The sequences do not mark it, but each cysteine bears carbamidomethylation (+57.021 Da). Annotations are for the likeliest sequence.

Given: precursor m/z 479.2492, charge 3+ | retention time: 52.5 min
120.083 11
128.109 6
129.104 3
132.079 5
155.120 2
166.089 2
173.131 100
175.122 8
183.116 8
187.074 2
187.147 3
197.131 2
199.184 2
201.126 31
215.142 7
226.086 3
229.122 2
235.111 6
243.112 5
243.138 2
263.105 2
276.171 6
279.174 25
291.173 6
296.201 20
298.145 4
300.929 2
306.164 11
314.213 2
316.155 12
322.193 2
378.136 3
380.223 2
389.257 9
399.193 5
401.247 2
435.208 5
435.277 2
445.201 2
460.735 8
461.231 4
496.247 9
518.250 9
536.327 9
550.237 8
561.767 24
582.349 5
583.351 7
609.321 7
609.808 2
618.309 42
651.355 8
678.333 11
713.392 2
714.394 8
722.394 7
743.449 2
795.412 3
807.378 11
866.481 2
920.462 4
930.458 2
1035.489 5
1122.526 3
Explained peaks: 175.12 = y1; 306.16 = y2; 435.21 = y3; 550.24 = y4; 678.33 = y5; 807.38 = y6; 920.46 = y7; 460.74 = y7++; 1035.49 = y8; 518.25 = y8++; 1122.53 = y9; 561.77 = y9++; 618.31 = y10++; 201.13 = b2; 314.21 = b3; 401.25 = b4; 183.12 = b2-H2O; 296.20 = b3-H2O; 173.13 = a2; 215.14 = int LE-CO; 229.12 = int DL; 243.14 = int LE; 298.15 = int LSD-H2O; 316.16 = int LSD; 445.20 = int SDLE
Call: SILSDLEKDEMR - 0.99
Modifications: none | Molecular formula: C59H102N16O23S | Precursor error: +16.2 ppm | Intensity explained: 64% | Backbone bonds with an ion: 10 of 11 | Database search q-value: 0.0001 | From protein: Polyribonucleotide nucleotidyltransferase (pnp, A0A1D2KHP7) | Measured neutral mass: 1434.726 Da | Residues the ladder does not order: S1-I2

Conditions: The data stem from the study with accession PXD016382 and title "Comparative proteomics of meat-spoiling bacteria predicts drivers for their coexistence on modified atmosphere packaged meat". Conditions of this sample: material: bacterial cells; medium: meat simulation medium; time: exponential growth phase. Protease: trypsin. These are HCD spectra acquired on Q Exactive HF-X.